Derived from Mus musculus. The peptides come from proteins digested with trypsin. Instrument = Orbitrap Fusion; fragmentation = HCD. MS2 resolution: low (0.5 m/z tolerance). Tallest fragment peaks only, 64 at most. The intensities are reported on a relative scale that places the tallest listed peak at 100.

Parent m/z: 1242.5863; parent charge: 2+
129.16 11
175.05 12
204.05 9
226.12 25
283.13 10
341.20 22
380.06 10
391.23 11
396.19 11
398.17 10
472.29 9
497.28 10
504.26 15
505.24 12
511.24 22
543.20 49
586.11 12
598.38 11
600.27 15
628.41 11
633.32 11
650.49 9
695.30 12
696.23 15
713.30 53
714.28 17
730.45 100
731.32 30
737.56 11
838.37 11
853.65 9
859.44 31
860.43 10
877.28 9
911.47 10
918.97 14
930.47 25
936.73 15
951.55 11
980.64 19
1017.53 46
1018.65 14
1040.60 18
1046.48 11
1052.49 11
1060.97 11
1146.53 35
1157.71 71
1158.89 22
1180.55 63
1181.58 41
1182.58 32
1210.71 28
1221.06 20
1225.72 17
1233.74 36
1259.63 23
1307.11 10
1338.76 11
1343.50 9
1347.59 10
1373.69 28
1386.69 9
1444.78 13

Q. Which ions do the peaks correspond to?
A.
mz,ion
175.05,y1
391.23,y3
504.26,y4
633.32,y5
730.45,y6
859.44,y7
930.47,y8
1017.53,y9
1146.53,y10
1259.63,y11
1373.69,y12
1444.78,y13
1157.71,y21^2+
396.19,b4
511.24,b5
598.38,b6
713.30,b7
911.47,b9
1040.60,b10
1338.76,b13
695.30,b7-18
696.23,b7-17
1233.74,parent-18^2+
714.28,b7 M+1
731.32,y6 M+1
860.43,y7 M+1
1018.65,y9 M+1

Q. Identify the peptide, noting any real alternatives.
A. LGPQDSDPTEANLESAEPELCIR (very strong, 99%)

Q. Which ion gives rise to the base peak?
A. m/z 730.45 is labelled y6, which refers to the last 6 residues (PELCIR), charge 1+.

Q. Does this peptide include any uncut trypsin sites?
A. No missed sites.

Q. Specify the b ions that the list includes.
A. b4, b5, b6, b7, b9, b10 and b13.